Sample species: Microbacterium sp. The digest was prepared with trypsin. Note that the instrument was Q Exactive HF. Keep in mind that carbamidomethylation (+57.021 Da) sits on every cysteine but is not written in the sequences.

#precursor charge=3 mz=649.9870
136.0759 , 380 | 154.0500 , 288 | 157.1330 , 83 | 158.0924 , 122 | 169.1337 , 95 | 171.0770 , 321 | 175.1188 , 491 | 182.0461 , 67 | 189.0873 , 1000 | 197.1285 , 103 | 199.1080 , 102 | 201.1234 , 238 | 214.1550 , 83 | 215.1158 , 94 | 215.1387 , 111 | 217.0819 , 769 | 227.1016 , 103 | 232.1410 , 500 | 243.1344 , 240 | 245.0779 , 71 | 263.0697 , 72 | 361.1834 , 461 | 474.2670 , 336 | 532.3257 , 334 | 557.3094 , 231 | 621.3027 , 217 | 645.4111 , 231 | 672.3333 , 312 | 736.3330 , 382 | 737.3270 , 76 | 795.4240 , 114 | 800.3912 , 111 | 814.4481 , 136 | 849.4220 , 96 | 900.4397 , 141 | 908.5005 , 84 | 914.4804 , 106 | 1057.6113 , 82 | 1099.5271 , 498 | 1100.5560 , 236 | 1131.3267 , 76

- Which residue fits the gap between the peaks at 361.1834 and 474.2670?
  The separation is 113.0836, consistent with leucine or isoleucine (L/I) at residue mass 113.0841.

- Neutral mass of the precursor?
  1946.939 Da, found by subtracting 1.00728 from the m/z and multiplying the difference by 3.

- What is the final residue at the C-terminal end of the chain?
  R (arginine).

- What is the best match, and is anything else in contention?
  SEEGLRAGLADLDM[+15.9949]IEGR (near certain, 99%)

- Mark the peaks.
  189.0873 a2
217.0819 b2
232.1410 y2
1099.5271 b11
175.1188 y1
361.1834 y3
736.3330 y6
474.2670 y4
672.3333 b6
243.1344 internal IE
621.3027 y5
900.4397 y8-CH4SO
158.0924 y1-NH3
215.1387 internal IE-CO
800.3912 b8
849.4220 y7
215.1158 y2-NH3
263.0697 internal DM[+15.9949]

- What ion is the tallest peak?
  You are looking at a2 at m/z 189.0873, which corresponds to the first 2 residues (SE), charge 1+, minus CO.